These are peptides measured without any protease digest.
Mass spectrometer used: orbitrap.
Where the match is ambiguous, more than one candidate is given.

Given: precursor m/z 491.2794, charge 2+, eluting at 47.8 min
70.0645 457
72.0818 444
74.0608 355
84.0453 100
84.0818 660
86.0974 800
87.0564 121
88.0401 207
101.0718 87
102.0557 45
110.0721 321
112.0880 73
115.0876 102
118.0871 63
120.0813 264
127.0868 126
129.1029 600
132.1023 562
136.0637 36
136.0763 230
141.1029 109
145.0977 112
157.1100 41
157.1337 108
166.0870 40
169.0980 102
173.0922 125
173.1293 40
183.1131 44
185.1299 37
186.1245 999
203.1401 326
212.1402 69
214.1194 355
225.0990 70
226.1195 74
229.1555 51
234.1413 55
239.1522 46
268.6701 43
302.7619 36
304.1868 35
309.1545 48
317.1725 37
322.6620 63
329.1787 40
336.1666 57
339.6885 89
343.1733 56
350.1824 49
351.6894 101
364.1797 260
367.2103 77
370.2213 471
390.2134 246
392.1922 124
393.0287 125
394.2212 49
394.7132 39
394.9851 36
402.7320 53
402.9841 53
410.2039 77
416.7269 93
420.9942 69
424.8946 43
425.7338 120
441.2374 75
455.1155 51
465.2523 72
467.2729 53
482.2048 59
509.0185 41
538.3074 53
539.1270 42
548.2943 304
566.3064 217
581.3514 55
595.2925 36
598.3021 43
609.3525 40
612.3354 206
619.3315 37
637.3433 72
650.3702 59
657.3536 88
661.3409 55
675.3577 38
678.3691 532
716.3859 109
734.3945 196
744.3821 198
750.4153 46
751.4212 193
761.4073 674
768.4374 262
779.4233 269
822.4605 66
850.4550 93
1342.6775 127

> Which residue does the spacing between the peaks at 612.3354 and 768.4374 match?
The two peaks differ by 156.1020; this matches arginine (R), residue mass 156.1011.

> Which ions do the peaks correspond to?
y1 = 132.1023, y2 = 203.1401, y3 = 304.1868, y6 = 612.3354, y7 = 768.4374, b2 = 214.1194, b3 = 370.2213, b4 = 467.2729, b4++ = 234.1413, b6 = 678.3691, b6++ = 339.6885, b7 = 779.4233, b7++ = 390.2134, b8 = 850.4550, b8++ = 425.7338, y2-H2O = 185.1299, y7-NH3 = 751.4212, b6-NH3 = 661.3409, b7-H2O = 761.4073, b8-H2O++ = 416.7269, a1 = 87.0564, a2 = 186.1245, a8 = 822.4605, TA-CO internal = 145.0977, TA internal = 173.0922, PPN internal = 309.1545, PPNT internal = 410.2039, imm(P) = 70.0645, imm(V) = 72.0818, imm(T) = 74.0608, imm(L/I) = 86.0974, imm(R-NH3) = 112.0880

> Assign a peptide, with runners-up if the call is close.
  NVRPPNTAL (near certain)